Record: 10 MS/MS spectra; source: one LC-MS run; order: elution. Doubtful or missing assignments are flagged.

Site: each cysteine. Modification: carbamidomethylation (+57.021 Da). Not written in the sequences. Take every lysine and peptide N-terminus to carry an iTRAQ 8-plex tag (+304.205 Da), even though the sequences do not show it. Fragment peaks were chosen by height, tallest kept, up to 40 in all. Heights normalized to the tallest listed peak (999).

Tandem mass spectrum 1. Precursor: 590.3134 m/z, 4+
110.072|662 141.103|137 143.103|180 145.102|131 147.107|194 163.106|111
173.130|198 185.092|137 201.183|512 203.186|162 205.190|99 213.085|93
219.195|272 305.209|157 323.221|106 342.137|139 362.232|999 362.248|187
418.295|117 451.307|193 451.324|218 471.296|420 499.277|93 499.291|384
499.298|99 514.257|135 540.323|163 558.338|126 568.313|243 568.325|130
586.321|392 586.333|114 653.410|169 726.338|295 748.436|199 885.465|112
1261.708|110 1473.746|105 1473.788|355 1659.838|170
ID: GHSLADPDELRDPAEK
Probability correct: 0.99
Chemical formula: C87[13C]14H164N28[15N]2O34 | Monoisotopic mass: 2357.2437 Da | Precursor mass error: -8.1 ppm | Backbone bonds with an ion: 8 of 15 | Precursor neutral mass: 2357.224 Da
Assigned peaks: imm(H) (110.072), int DP-CO (185.092), int DP (213.085), intact tag (305.209), b1 (362.232), y1 (451.324), a2 (471.296), b2 (499.291), int DELR (514.257), a3 (558.338), b3-H2O (568.313), b3 (586.321), int PDELRD (726.338), y4 (748.436), b6 (885.465), y8 (1261.708), y10 (1473.788), y12 (1659.838)

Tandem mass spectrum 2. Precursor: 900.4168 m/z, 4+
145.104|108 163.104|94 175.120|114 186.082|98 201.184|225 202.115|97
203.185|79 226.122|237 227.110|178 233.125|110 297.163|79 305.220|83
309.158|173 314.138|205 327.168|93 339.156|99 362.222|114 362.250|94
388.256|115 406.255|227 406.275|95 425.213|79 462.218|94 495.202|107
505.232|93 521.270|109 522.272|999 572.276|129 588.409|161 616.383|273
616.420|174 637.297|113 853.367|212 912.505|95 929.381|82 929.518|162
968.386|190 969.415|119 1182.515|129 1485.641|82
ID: TPIPESPQADTPQTTSGTSSETLDSEDPYSR
Probability correct: 0.90
Chemical formula: C143[13C]7H236N39[15N]O62 | Monoisotopic mass: 3597.6749 Da | Precursor mass error: -10.2 ppm | Backbone bonds with an ion: 10 of 30 | Precursor neutral mass: 3597.638 Da
Assigned peaks: y1 (175.120), int TPQ (327.168), b1 (406.255), y3 (425.213), y4-NH3 (505.232), y4 (522.272), a3 (588.409), y5 (637.297), y7 (853.367), b6 (929.518), y8 (968.386), y10 (1182.515), y13 (1485.641)

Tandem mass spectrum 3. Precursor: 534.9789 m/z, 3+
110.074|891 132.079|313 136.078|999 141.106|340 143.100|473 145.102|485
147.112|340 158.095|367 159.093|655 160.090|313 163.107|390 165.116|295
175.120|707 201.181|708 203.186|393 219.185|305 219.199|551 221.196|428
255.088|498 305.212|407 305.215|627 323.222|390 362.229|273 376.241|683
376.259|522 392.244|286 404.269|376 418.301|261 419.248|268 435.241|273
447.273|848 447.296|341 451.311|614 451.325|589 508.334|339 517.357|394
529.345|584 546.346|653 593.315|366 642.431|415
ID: AAVEGGATIIQLR
Probability correct: 0.70
Precursor neutral mass: 1601.915 Da
Assigned peaks: y1-NH3 (158.095), y1 (175.120), intact tag (305.212), y4 (529.345), b3 (546.346), y5 (642.431)

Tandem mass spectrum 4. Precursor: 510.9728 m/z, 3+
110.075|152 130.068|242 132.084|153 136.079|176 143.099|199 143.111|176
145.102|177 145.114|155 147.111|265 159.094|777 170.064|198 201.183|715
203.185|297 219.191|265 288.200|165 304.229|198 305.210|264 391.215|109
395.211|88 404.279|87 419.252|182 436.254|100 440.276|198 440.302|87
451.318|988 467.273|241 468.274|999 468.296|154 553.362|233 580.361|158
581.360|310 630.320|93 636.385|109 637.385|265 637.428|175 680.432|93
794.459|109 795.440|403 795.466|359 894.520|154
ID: YLVDVWK
Probability correct: 0.50
Also possible: YIVDVWK (prob. 0.50)
The sequence fits with Ile and with Leu.
Precursor neutral mass: 1529.897 Da
Assigned peaks for the leading candidate: imm(W) (159.094), intact tag (305.210), a1 (440.276), y1 (451.318), y5-NH3 2+ (467.273), b1 (468.274), a2 (553.362), b2 (581.360), y2 (637.385), b3 (680.432), b4 (795.466), b5 (894.520)

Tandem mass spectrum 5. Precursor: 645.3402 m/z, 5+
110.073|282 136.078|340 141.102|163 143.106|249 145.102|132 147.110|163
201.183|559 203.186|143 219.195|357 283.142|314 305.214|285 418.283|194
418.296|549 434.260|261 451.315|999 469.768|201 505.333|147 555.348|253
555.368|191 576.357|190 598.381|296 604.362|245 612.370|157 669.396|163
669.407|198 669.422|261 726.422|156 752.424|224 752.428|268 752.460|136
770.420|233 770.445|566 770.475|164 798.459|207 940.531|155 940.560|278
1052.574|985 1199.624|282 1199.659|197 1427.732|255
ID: LHGGTPANFLDVGGNASEGQVVEAFK
Probability correct: 0.99
Chemical formula: C129[13C]14H224N38[15N]2O44 | Monoisotopic mass: 3221.6930 Da | Precursor mass error: -8.8 ppm | Backbone bonds with an ion: 14 of 25 | Precursor neutral mass: 3221.665 Da
Assigned peaks: imm(H) (110.073), b1 (418.296), b6 2+ (434.260), y1 (451.315), b7 2+ (469.768), b2 (555.348), y2 (598.381), b3 (612.370), b4 (669.396), y3 (669.422), b5-H2O (752.428), b5 (770.445), y4 (798.459), b8 (1052.574), b9 (1199.659), b11 (1427.732)

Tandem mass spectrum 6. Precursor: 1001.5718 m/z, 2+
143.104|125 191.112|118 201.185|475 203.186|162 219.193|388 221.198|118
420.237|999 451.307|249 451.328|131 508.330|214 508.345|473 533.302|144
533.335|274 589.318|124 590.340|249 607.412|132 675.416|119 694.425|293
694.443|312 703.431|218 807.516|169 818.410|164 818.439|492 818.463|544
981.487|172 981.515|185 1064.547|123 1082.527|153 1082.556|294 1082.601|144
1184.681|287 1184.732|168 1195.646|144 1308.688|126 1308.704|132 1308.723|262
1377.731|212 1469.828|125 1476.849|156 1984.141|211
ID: DLGLDYTIISVGK
Probability correct: 0.99
Chemical formula: C77[13C]14H152N20[15N]2O27 | Monoisotopic mass: 2001.1608 Da | Precursor mass error: -15.8 ppm | Backbone bonds with an ion: 11 of 12 | Precursor neutral mass: 2001.129 Da
Assigned peaks: b1 (420.237), y2 (508.345), b3 (590.340), y3 (607.412), y4 (694.443), b4 (703.431), y5 (807.516), b5 (818.463), b6 (981.515), b7-H2O (1064.547), b7 (1082.556), y8 (1184.732), b8 (1195.646), b9 (1308.723), b10-H2O (1377.731), y11 (1469.828), b11-H2O (1476.849)

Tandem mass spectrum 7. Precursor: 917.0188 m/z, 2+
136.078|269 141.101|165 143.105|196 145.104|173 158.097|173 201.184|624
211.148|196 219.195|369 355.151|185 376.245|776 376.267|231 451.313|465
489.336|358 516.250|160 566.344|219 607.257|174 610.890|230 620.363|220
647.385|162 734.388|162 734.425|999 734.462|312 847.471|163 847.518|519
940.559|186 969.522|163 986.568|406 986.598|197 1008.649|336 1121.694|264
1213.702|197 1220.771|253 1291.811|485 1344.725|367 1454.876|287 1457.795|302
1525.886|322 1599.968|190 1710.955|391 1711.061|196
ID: AIMNIAPLAISTTGR
Probability correct: 0.90
Chemical formula: C73[13C]7H141N22[15N]O23S | Monoisotopic mass: 1832.0497 Da | Precursor mass error: -14.5 ppm | Backbone bonds with an ion: 5 of 14 | Precursor neutral mass: 1832.023 Da
Assigned peaks: b1 (376.245), b2 (489.336), b3 (620.363), b4 (734.425), b5 (847.518), y10-NH3 (969.522), y10 (986.568), y12 (1213.702), y13 (1344.725), y14 (1457.795)

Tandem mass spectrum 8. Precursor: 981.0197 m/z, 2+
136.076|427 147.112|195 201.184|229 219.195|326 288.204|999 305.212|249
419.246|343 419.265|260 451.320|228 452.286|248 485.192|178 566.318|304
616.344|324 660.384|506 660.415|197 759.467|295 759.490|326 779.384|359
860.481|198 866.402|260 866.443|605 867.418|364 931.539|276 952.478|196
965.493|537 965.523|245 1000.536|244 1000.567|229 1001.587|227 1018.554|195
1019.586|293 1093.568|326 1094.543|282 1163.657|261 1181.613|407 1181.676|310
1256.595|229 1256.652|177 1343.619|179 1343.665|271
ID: FNIASDLMDQAK
Probability correct: 0.90
Chemical formula: C72[13C]14H141N21[15N]2O26S | Monoisotopic mass: 1960.0549 Da | Precursor mass error: -15.3 ppm | Backbone bonds with an ion: 3 of 11 | Precursor neutral mass: 1960.025 Da
Assigned peaks: intact tag (305.212), y1 (451.320), b1 (452.286), b2 (566.318)

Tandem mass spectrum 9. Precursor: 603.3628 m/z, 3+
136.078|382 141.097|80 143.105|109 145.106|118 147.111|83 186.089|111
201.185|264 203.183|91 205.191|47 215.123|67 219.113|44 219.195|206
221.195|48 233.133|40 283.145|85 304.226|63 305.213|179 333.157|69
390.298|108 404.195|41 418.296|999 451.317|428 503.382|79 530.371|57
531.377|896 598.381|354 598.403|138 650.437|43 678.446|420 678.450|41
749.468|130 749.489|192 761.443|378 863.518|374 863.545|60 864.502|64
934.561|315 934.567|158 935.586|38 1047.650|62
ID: LIFANAIYFK
Probability correct: 0.99
Chemical formula: C75[13C]14H138N18[15N]2O19 | Monoisotopic mass: 1807.0858 Da | Precursor mass error: -10.6 ppm | Backbone bonds with an ion: 9 of 9 | Precursor neutral mass: 1807.067 Da
Assigned peaks: imm(Y) (136.078), int FA (219.113), intact tag (305.213), int FAN (333.157), a1 (390.298), int FANA (404.195), b1 (418.296), y1 (451.317), a2 (503.382), b2 (531.377), y2 (598.381), b3 (678.450), b4 (749.489), y3 (761.443), b5 (863.518), b6 (934.567), b7 (1047.650)

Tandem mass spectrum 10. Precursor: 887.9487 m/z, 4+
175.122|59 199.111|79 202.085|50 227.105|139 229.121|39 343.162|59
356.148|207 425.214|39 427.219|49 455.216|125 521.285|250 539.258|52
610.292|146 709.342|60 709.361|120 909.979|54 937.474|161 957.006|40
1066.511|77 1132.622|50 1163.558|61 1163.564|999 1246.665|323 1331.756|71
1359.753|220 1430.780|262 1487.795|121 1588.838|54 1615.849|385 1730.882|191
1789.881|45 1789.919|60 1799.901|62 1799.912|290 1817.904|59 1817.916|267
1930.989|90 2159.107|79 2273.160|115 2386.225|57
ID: TDSRPSIANLAGENSIIDNLPEEVVANSYR
Probability correct: 0.99
Chemical formula: C144[13C]7H246N43[15N]O54 | Monoisotopic mass: 3547.8061 Da | Precursor mass error: -11.4 ppm | Backbone bonds with an ion: 19 of 29 | Precursor neutral mass: 3547.766 Da
Assigned peaks: y1 (175.122), int IDN (343.162), y3 (425.214), int PEEV (455.216), b2 (521.285), y4 (539.258), y5 (610.292), y6 (709.361), y16 2+ (909.979), y8 (937.474), b16-H2O 2+ (957.006), y9 (1066.511), b8 (1132.622), y10 (1163.564), b9 (1246.665), a10 (1331.756), b10 (1359.753), b11 (1430.780), b12 (1487.795), b14 (1730.882), a15 (1789.919), b15-H2O (1799.912), b15 (1817.916), b16 (1930.989), b18 (2159.107), b19 (2273.160), b20 (2386.225)

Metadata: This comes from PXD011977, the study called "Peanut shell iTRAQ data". This sample is of Arachis hypogaea origin. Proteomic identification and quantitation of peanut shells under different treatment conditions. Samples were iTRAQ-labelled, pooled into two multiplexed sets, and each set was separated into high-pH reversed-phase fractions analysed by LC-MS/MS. Sample conditions: run type: fraction series; material: shell; extract: high-pH reversed-phase peptide fraction; itraq channels: mixed treatment conditions. Enzyme: trypsin. Run on TripleTOF 5600.